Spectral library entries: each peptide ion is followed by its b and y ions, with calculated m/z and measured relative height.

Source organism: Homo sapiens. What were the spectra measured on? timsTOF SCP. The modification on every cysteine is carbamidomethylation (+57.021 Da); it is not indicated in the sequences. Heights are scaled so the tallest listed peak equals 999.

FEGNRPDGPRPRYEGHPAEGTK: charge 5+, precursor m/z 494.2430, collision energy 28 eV
301.66 -> 999 = y6^2
434.22 -> 307 = y4
505.26 -> 497 = y5
602.31 -> 439 = y6
816.36 -> 375 = b7
864.91 -> 433 = b15^2

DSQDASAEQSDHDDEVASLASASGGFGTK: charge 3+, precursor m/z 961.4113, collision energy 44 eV
305.18 -> 597 = y3
331.12 -> 402 = b3
406.20 -> 758 = y9^2
441.72 -> 815 = y10^2
446.15 -> 591 = b4
498.26 -> 339 = y11^2
509.27 -> 379 = y5
517.19 -> 740 = b5
566.29 -> 511 = y6
604.22 -> 562 = b6
626.83 -> 562 = y14^2
653.33 -> 678 = y7
675.26 -> 442 = b7
724.36 -> 494 = y8
804.30 -> 626 = b8
811.39 -> 746 = y9
815.79 -> 999 = b15^2
865.32 -> 689 = b16^2
882.43 -> 545 = y10
900.84 -> 557 = b17^2
932.36 -> 517 = b9
944.36 -> 500 = b18^2
975.94 -> 574 = y20^2
995.52 -> 304 = y11
1000.90 -> 511 = b19^2
1039.97 -> 609 = y21^2
1082.55 -> 517 = y12
1104.49 -> 413 = y22^2
1153.58 -> 385 = y13
1219.04 -> 528 = y25^2

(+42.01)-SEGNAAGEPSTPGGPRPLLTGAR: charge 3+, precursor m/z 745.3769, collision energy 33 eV
430.16 -> 625 = b4
501.19 -> 822 = b5
572.23 -> 503 = b6
738.92 -> 836 = y15^2
758.30 -> 482 = b8
803.44 -> 557 = y16^2
831.95 -> 999 = y17^2
867.47 -> 918 = y18^2

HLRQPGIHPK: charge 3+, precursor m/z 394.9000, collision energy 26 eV
244.17 -> 693 = y2
251.15 -> 633 = b2
345.20 -> 999 = b6^2
407.25 -> 400 = b3
551.33 -> 493 = y5
689.38 -> 286 = b6
802.47 -> 426 = b7

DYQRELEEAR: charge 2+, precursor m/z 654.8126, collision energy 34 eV
375.20 -> 290 = y3
407.16 -> 435 = b3
504.24 -> 459 = y4
563.26 -> 596 = b4
692.30 -> 459 = b5
934.43 -> 580 = b7
1030.53 -> 999 = y8
1063.47 -> 548 = b8

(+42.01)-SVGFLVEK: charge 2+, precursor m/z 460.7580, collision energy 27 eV
375.22 -> 902 = y3
433.21 -> 440 = b4
488.31 -> 649 = y4
635.38 -> 149 = y5
692.40 -> 999 = y6

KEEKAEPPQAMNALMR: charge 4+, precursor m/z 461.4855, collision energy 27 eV
306.16 -> 316 = y2
387.19 -> 151 = b3
406.71 -> 307 = b7^2
419.24 -> 263 = y3
455.24 -> 405 = b8^2
490.28 -> 260 = y4
515.28 -> 254 = b4
519.27 -> 183 = b9^2
554.79 -> 999 = b10^2
586.32 -> 189 = b5
604.32 -> 260 = y5
620.31 -> 343 = b11^2
715.36 -> 287 = b6
735.36 -> 130 = y6
806.40 -> 260 = y7
812.41 -> 151 = b7

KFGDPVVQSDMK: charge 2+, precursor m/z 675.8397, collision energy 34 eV
276.17 -> 999 = b2
278.15 -> 949 = y2
448.22 -> 887 = b4
480.21 -> 856 = y4
608.27 -> 618 = y5
644.34 -> 356 = b6
707.34 -> 462 = y6
743.41 -> 674 = b7
806.41 -> 643 = y7
871.47 -> 219 = b8
903.46 -> 443 = y8
1073.53 -> 668 = b10
1075.51 -> 425 = y10
1222.58 -> 375 = y11

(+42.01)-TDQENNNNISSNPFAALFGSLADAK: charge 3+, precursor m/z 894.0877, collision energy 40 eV
387.15 -> 159 = b3
516.19 -> 818 = b4
517.30 -> 734 = y5
604.33 -> 810 = y6
630.24 -> 999 = b5
661.35 -> 870 = y7
808.42 -> 598 = y8
858.32 -> 386 = b7
921.50 -> 575 = y9
1063.58 -> 681 = y11

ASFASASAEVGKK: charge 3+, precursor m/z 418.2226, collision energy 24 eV
306.14 -> 460 = b3
332.23 -> 623 = y3
395.23 -> 616 = y8^2
431.30 -> 500 = y4
438.74 -> 487 = y9^2
474.26 -> 999 = y10^2
547.80 -> 616 = y11^2
560.34 -> 759 = y5
591.31 -> 642 = y12^2
631.38 -> 324 = y6
718.41 -> 726 = y7
789.45 -> 506 = y8
876.48 -> 182 = y9
947.52 -> 376 = y10

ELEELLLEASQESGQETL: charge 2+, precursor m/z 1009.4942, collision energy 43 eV
362.19 -> 715 = y3
501.22 -> 999 = b4
547.27 -> 300 = y5
614.30 -> 763 = b5
634.30 -> 479 = y6
727.39 -> 715 = b6
763.35 -> 699 = y7
840.47 -> 390 = b7
891.41 -> 366 = y8
969.51 -> 593 = b8
978.44 -> 503 = y9
1040.55 -> 390 = b9
1049.47 -> 658 = y10
1178.52 -> 658 = y11
1255.64 -> 374 = b11
1291.60 -> 975 = y12

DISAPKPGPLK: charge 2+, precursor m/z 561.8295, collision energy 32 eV
229.12 -> 256 = b2
316.15 -> 334 = b3
357.25 -> 330 = y3
387.19 -> 238 = b4
414.27 -> 223 = y4
511.32 -> 880 = y5
639.42 -> 234 = y6
736.47 -> 843 = y7
766.41 -> 37 = b8
807.51 -> 609 = y8
894.54 -> 999 = y9
976.55 -> 345 = b10

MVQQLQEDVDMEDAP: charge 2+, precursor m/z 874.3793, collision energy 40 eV
359.17 -> 631 = b3
431.18 -> 806 = y4
487.23 -> 590 = b4
600.32 -> 999 = b5
677.24 -> 502 = y6
728.38 -> 590 = b6
857.42 -> 345 = b7
972.45 -> 403 = b8
1071.51 -> 134 = b9
1148.44 -> 64 = y10
1186.54 -> 53 = b10